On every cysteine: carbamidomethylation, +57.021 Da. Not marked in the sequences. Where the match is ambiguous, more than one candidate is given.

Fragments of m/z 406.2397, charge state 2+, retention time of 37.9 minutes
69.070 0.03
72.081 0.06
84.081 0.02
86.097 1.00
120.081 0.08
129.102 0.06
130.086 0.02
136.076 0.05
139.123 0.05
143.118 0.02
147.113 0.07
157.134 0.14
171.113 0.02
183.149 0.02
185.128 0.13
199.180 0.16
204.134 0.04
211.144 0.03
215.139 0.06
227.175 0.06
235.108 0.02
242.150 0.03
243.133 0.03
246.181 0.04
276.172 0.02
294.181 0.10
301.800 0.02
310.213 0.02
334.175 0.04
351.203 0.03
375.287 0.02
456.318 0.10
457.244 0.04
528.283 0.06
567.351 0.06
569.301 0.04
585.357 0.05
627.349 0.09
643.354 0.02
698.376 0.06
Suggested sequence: IAVAYFK (99%)
Mods: none
Elemental formula: C41H62N8O9
Mass error: +1.1 ppm
Intensity explained: 69%
Source protein: AMP-dependent synthetase/ligase domain-containing protein (SMACR_06058, A0A8S8ZJX8)
Residues whose order the peaks leave open: I1-A2
Fragment ions:
ion	m/z
y1	147.113
y2	294.181
y3	457.244
y4	528.283
y5	627.349
b2	185.128
y1-H2O	129.102
y1-NH3	130.086
y2-H2O	276.172
a2	157.134
AV-CO internal	143.118
AV internal	171.113
AY internal	235.108
AVA internal	242.150
VAY internal	334.175
Imm-V	72.081
Imm-K-NH3	84.081
Imm-L/I	86.097
Imm-F	120.081
Imm-Y	136.076

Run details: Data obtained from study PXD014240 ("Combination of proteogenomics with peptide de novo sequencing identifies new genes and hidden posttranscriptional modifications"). Taxonomy: Sordaria macrospora. Experimental condition: strain: R19027 (wild type); genotype: wild type; genome: PRJNA391581; material: mycelium; time: 7 days; medium: BMM liquid medium; method: trypsin digestion, pH 8. The proteins had been digested by trypsin.